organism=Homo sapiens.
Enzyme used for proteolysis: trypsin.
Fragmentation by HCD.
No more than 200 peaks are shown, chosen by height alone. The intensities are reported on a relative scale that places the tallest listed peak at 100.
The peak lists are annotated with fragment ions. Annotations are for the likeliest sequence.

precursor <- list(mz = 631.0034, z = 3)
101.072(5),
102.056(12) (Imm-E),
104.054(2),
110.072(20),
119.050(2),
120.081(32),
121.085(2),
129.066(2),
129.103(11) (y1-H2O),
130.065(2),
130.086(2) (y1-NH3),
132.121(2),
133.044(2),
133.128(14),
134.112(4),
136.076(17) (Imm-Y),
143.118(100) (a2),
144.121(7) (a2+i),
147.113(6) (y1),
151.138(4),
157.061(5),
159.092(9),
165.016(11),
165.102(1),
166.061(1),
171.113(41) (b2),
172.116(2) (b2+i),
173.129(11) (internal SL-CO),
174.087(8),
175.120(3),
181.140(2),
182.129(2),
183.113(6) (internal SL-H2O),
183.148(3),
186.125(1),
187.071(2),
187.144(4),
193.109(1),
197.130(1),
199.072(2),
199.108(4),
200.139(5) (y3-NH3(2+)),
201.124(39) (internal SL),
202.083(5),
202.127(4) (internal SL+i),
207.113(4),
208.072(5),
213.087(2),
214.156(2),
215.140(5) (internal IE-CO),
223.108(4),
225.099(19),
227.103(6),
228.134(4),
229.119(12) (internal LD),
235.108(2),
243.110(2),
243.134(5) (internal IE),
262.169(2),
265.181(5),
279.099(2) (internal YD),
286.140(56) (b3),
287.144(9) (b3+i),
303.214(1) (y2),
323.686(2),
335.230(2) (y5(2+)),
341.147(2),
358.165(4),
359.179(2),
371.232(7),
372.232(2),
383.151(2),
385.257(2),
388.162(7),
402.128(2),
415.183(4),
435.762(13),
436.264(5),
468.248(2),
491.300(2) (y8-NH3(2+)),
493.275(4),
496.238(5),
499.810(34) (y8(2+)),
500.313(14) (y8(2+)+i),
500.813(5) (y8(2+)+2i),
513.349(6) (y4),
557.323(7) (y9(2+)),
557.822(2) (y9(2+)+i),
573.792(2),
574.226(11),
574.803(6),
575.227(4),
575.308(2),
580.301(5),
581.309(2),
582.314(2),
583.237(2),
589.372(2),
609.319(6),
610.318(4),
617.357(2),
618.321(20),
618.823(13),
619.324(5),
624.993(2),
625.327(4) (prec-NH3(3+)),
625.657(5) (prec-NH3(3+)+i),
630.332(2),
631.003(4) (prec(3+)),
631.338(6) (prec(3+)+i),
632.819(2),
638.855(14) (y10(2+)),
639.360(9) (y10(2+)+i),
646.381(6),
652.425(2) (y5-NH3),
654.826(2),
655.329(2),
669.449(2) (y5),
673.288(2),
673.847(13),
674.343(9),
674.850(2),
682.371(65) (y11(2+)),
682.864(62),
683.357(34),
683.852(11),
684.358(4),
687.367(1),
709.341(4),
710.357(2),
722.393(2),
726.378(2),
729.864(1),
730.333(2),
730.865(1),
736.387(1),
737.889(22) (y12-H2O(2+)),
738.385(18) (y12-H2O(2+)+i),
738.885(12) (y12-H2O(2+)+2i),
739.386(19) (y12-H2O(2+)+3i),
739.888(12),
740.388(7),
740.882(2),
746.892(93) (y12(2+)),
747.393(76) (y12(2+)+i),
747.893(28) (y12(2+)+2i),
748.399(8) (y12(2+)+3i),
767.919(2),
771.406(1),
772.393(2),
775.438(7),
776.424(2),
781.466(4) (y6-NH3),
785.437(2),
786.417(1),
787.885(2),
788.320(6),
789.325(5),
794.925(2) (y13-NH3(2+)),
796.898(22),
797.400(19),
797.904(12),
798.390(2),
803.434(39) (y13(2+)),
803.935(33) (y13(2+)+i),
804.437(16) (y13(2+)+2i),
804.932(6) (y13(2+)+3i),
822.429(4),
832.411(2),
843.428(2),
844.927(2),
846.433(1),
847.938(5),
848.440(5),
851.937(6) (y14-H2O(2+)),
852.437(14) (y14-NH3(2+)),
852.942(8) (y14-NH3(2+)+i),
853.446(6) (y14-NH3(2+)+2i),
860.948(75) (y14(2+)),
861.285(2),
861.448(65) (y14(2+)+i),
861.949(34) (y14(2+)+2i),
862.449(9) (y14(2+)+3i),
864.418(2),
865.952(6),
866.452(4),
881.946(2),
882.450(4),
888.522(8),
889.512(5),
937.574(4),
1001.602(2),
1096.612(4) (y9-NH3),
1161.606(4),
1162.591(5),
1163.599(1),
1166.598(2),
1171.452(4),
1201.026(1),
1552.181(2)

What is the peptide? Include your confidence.
GLDIESYDSLERPLRK (0.99)

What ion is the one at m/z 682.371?
Assignment for m/z 682.371: y11(2+), i.e. the last 11 residues (SYDSLERPLRK), charge 2+.

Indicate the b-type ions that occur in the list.
b2 and b3.

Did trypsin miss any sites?
Cleavage did not occur after R15; the total is 1.

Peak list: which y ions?
y1, y2, y4, y5, y8, y9, y10, y11, y12, y13 and y14.